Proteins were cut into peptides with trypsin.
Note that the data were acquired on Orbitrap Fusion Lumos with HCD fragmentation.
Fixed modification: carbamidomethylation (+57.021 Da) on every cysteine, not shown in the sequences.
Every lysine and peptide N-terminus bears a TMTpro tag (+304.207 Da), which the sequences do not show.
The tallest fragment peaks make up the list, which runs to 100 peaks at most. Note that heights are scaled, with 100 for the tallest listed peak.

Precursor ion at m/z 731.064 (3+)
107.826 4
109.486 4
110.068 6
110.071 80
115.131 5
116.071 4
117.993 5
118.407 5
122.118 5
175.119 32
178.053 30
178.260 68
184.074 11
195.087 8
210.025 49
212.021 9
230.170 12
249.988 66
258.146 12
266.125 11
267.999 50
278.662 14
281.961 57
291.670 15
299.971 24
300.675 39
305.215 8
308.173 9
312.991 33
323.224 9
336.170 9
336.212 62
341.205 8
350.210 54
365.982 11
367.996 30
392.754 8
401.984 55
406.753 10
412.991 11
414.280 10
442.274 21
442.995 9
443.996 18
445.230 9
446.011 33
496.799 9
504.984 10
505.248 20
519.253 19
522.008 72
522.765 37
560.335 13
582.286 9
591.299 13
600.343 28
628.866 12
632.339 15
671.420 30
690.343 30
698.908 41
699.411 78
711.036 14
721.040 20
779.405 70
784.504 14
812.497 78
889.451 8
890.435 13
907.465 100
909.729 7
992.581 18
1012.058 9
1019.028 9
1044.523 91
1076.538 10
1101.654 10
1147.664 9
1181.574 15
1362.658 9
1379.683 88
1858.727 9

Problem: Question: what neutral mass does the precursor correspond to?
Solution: Using (m/z − 1.00728) × 3, the mass is 2190.170 Da.

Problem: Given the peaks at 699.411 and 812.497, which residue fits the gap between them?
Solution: Spacing 113.086 -> leucine or isoleucine (L/I), residue mass 113.084.

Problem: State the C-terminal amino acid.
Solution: Arginine [R].

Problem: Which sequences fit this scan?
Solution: HTGVIPTHHQFITNER
Probability: 0.99
Competing matches: none

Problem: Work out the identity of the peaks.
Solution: 110.071 immonium H; 175.119 y1; 258.146 internal TGV; 266.125 internal HQ; 291.670 b3-H2O++; 300.675 b3++; 305.215 intact tag; 336.170 internal PTH; 341.205 b4-H2O++; 350.210 b4++; 406.753 b5++; 414.280 a1; 442.274 b1; 445.230 y7-H2O++; 496.799 b7-H2O++; 519.253 y4; 522.765 y8++; 582.286 y9-H2O++; 591.299 y9++; 600.343 b3; 632.339 y5; 671.420 a4; 690.343 y11++; 699.411 b4; 779.405 y6; 784.504 a5; 812.497 b5; 889.451 y7-H2O; 890.435 y7-NH3; 907.465 y7; 992.581 b7-H2O; 1044.523 y8; 1147.664 b8; 1181.574 y9; 1362.658 y11-NH3; 1379.683 y11

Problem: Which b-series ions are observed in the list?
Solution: b1, b3, b4, b5 and b8.

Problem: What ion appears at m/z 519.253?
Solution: Peak at m/z 519.253, assigned y4: the last 4 residues (TNER), charge 1+.